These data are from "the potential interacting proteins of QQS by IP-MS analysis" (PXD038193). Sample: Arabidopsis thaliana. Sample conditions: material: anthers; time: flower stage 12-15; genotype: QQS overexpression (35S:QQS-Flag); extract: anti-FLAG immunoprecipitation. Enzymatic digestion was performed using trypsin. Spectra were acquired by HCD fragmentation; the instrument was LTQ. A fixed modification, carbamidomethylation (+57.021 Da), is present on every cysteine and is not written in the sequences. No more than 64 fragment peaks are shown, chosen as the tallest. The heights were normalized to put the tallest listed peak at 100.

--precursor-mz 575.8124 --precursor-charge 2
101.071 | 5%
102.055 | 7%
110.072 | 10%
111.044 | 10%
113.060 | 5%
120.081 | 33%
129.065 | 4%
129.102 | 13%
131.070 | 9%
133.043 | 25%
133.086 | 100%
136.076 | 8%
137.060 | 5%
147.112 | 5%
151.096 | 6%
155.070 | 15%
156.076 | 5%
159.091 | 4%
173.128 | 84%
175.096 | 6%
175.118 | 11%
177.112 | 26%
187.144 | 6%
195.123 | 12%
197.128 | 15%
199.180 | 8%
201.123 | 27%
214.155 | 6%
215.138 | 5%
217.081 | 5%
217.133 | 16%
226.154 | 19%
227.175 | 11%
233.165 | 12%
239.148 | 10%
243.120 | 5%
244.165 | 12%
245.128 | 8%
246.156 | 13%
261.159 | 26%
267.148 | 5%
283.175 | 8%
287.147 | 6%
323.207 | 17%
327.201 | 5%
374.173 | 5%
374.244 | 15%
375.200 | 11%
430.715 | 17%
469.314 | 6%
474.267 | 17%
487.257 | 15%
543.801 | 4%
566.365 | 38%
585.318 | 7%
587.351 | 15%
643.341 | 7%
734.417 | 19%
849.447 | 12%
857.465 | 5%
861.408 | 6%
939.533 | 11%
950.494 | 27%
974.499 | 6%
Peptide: SLTDFLVEAR, probability 90%
Modified residues: none | Formula: C51H83N13O17 | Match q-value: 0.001 | Measured neutral mass: 1149.610 Da | Order not shown by the fragments: S1-L2
Interpreted peaks:
y1	175.118
y2	246.156
y3	375.200
y4	474.267
y5	587.351
y6	734.417
y7	849.447
y8	950.494
b2	201.123
a2	173.128
immonium E	102.055
immonium F	120.081